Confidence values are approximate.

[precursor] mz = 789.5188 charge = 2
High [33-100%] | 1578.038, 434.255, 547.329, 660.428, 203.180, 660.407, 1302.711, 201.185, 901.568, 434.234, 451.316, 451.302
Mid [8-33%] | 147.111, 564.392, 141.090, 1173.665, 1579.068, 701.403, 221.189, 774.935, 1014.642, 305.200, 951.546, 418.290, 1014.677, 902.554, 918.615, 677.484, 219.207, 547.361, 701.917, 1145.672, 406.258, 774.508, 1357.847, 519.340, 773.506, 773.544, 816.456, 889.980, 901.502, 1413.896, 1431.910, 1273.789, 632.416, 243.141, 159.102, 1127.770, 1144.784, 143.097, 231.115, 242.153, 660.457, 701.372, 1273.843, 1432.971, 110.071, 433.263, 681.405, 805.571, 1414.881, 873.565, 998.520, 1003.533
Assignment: (+304.21)-EILLQLLK(+304.21)
Match confidence: 99%
Formula: C60[13C]14H132N16[15N]2O18 | Monoisotopic mass: 1577.0377 Da | Precursor error: -9.3 ppm | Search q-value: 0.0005 | From protein: Acetylornithine deacetylase (TEU_10340, A0A097QW49) | Taxon: Thermococcus eurythermalis | Order taken from the database: none
Peak labels: 406.258 -> a(1), 434.255 -> b(1), 451.302 -> y(5)-NH3²⁺, 451.316 -> y(1), 519.340 -> a(2), 547.329 -> b(2), 547.361 -> y(2)-NH3, 564.392 -> y(2), 632.416 -> a(3), 660.428 -> b(3), 660.457 -> y(3)-NH3, 677.484 -> y(3), 773.506 -> b(4), 774.508 -> b(4) isotope, 805.571 -> y(4), 873.565 -> a(5), 901.568 -> b(5), 918.615 -> y(5), 1014.642 -> b(6), 1014.677 -> y(6)-NH3, 1127.770 -> b(7), 1144.784 -> y(7), 1578.038 -> p, 1579.068 -> p isotope

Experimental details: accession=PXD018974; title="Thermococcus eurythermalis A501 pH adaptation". The sample originates from Thermococcus eurythermalis. The sample: strain: A501; material: cells; medium: Thermococcales rich medium; time: mid-exponential phase; mixed conditions: pH 4, pH 7 (control), pH 9; genome: CP008887-CP008888. Enzyme used for proteolysis: trypsin. These spectra were measured on TripleTOF 5600.